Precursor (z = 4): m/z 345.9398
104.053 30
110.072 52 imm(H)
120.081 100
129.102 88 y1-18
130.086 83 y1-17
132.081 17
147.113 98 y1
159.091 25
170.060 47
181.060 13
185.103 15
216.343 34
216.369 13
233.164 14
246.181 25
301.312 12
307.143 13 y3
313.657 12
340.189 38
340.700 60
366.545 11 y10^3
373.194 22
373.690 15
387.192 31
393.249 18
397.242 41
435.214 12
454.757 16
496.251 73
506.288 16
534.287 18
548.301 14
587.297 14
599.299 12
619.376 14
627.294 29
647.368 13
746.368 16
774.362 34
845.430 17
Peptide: PADLRIISAHGCK
How sure: unlikely
Other contenders: LAEIM[Oxidation]NRKDFK (unlikely)

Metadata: The sample was obtained from Mus musculus. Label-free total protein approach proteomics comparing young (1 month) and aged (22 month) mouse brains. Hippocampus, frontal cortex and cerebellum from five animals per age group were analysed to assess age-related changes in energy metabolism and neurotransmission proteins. Digestion enzyme: trypsin. The instrument in this experiment was Q Exactive HF; ions were fragmented by HCD.